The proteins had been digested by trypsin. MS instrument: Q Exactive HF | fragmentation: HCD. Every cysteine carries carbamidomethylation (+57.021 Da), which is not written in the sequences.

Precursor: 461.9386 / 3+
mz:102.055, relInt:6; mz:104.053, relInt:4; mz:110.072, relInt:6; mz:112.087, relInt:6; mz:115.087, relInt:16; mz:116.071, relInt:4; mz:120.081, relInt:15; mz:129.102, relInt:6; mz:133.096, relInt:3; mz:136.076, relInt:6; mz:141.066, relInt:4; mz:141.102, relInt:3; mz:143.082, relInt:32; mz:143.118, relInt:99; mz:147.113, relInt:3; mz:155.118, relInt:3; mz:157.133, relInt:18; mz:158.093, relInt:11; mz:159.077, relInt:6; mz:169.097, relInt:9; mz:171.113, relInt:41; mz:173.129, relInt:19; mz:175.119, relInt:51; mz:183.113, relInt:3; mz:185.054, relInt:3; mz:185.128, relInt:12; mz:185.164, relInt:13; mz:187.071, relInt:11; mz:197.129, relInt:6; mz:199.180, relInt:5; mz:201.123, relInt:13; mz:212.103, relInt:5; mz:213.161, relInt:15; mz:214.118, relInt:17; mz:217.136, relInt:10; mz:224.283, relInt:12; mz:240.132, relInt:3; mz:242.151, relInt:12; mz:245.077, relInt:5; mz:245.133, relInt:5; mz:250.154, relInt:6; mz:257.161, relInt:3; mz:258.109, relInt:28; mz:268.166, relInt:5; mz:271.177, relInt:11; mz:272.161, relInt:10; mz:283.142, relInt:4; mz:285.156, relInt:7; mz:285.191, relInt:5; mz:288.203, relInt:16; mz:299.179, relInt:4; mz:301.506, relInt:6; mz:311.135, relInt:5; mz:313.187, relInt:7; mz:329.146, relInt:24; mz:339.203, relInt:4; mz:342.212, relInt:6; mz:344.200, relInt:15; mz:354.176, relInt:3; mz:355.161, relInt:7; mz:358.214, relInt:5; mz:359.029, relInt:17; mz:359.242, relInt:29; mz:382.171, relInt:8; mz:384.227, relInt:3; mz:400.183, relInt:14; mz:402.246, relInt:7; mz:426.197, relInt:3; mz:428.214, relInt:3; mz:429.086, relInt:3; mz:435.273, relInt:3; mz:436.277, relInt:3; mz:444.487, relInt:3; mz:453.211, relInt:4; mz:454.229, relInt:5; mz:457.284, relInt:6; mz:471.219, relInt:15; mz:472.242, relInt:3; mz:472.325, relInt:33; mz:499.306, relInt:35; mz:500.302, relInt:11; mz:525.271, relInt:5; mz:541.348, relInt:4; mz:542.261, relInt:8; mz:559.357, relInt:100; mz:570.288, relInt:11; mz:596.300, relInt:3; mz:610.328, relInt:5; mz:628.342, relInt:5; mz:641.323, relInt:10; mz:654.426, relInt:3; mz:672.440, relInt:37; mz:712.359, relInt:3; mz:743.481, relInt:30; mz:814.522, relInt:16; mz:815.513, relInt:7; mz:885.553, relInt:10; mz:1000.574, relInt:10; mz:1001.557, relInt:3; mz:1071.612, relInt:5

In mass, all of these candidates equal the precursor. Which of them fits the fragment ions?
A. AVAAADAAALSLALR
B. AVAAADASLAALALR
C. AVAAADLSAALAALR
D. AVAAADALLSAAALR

Best fit: A

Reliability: 99%
Identified fragments: 112.087 = immonium R-NH3; 115.087 = internal AA-CO; 143.082 = internal AA; 143.118 = a2; 157.133 = internal AL-CO; 158.093 = y1-NH3; 159.077 = internal AD-CO; 171.113 = b2; 173.129 = internal LS-CO; 175.119 = y1; 183.113 = internal LS-H2O; 185.128 = internal AL; 187.071 = internal AD; 201.123 = internal LS; 214.118 = internal AAA; 242.151 = b3; 258.109 = internal AAD; 271.177 = y2-NH3; 272.161 = internal ALS; 285.191 = a4; 288.203 = y2; 313.187 = b4; 329.146 = internal AAAD; 342.212 = y3-NH3; 359.242 = y3; 384.227 = b5; 472.325 = y4; 541.348 = y5-H2O; 559.357 = y5; 570.288 = b7; 641.323 = b8; 654.426 = y6-H2O; 672.440 = y6; 712.359 = b9; 743.481 = y7; 814.522 = y8; 885.553 = y9; 1000.574 = y10; 1071.612 = y11